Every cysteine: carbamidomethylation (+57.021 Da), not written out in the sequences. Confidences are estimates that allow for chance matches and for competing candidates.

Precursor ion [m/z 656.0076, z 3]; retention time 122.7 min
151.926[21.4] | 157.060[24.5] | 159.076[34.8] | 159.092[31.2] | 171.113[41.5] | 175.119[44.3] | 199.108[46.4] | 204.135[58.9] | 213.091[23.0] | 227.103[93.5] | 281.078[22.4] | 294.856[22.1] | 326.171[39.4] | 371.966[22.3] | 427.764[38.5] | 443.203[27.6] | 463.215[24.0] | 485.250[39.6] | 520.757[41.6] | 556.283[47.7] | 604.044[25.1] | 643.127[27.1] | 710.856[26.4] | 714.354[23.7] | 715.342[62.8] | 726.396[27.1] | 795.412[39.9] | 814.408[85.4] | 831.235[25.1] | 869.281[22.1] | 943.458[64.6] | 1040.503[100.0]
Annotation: 175.12 y1 +R; 485.25 y3 +FY; 715.34 y5 +TE; 814.41 y6 +V; 943.46 y7 +E; 1040.50 y8 +P; 520.76 y8^2; 443.20 b4; 556.28 b5 +L; 726.40 b7 +VA; 795.41 b8-H2O; 159.08 internal-AS; 171.11 internal-GL; 199.11 internal-PE-CO; 227.10 internal-PE; 326.17 internal-PEV
Potential peptides:
#1 TFHGLVASIPEVTEFYR	near certain
Mass error: +0.7 ppm
Explained intensity: 66%
Bonds covered: 9 of 16
From protein: Transcriptional regulator, AsnC-family (ybaO, Q1LRE5)
Position in protein: 81-97
Observed mass: 1965.001 Da
Order taken from the database: T1-G4, V6-A7, S8-I9, T13-E14, F15-Y16

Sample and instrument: Sample from Cupriavidus metallidurans CH34. Sample conditions: medium: Tris-buffered mineral salt medium with sodium gluconate. Proteolytic enzyme: trypsin. MS2 spectra: HCD, acquired on Orbitrap Exploris 480.